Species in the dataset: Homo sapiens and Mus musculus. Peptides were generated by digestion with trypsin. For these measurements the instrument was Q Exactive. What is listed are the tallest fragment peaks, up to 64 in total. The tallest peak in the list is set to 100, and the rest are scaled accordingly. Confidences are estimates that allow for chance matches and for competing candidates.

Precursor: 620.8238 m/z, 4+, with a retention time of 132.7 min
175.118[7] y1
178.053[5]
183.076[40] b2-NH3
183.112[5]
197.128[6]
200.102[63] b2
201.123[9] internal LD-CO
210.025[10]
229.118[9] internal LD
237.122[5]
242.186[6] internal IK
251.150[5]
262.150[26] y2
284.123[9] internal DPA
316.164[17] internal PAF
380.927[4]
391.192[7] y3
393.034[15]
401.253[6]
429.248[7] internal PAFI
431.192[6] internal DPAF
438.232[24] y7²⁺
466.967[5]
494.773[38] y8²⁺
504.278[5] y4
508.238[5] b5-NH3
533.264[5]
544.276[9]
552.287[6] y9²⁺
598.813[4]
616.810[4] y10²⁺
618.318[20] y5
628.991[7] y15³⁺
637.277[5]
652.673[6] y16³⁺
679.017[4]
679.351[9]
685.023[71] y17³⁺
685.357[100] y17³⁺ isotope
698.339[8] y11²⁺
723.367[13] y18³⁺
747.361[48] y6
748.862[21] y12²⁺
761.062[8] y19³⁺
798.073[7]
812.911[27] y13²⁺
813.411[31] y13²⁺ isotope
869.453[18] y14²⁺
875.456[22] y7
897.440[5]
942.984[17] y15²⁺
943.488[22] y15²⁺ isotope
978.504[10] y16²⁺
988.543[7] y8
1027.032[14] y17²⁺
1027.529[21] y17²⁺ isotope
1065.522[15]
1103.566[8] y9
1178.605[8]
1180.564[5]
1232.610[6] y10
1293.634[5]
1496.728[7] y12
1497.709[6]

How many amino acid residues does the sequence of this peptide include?
Residue count: 21.

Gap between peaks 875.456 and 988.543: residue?
The gap is 113.087, which matches leucine or isoleucine (L/I), residue mass 113.084.

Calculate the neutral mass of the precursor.
The value is 2479.266 Da, the product of (m/z − 1.00728) and 4.

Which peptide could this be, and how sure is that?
{"AQLDPAFIKTYEDIKENLESR": 0.99}

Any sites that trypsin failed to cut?
No cut occurred after K9 and K15, so the count is 2.

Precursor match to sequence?
m/z (calc) = 620.8221; error = +2.7 ppm.

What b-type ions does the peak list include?
b2.

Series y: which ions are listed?
y1, y2, y3, y4, y5, y6, y7, y8, y9, y10, y11, y12, y13, y14, y15, y16, y17, y18 and y19.